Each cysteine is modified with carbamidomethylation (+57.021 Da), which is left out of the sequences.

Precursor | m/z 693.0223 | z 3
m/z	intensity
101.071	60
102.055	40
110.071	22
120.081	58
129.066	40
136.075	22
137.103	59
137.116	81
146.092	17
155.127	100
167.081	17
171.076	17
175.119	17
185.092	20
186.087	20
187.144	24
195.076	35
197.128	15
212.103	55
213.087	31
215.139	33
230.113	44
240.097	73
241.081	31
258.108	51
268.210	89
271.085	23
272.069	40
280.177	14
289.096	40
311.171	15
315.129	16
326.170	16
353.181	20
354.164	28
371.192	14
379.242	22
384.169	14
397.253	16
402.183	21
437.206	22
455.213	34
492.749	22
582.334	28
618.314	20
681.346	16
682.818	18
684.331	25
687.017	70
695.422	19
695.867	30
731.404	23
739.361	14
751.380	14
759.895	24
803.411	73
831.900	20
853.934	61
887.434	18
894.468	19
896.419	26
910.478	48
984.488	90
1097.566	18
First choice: QELTSQAER(+10.01)AEELGQELK(+8.01) (firm)
Modified residues: a heavy SILAC label on R9 and a heavy SILAC label on K18
Matched intensity: 59%
Backbone bonds with an ion: 10 of 17
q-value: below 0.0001
Protein: Nuclear mitotic apparatus protein 1 (NUMA1, Q14980)
Position in protein: 1313-1330
Taxon: Homo sapiens
Stretches of unproven order: Q1-E2, A7-E12, G14-Q15
Peak identities:
155.127: y1
268.210: y2
137.116: y1-H2O
240.097: b2-H2O
803.411: y14²⁺
687.017: precursor-H2O³⁺
853.934: y15²⁺
101.071: a1
258.108: b2
910.478: y16²⁺
230.113: a2
102.055: immonium E
455.213: b4-NH3
215.139: LT internal
241.081: b2-NH3
695.867: y12²⁺
582.334: y5
354.164: b3-NH3
896.419: b16-H2O²⁺
187.144: LT-CO internal
759.895: y13²⁺
379.242: y3-H2O
353.181: b3-H2O
831.900: b15-H2O²⁺
186.087: GQ internal
695.422: y6
682.818: b12-H2O²⁺
315.129: GQE internal
397.253: y3
197.128: LT-H2O internal
739.361: b13-H2O²⁺
371.192: b3
751.380: y13-NH3²⁺

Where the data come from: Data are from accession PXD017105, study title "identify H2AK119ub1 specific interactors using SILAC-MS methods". The sample was sourced from Homo sapiens. The proteins were cleaved with trypsin. MS instrument: Q Exactive | fragmentation: HCD.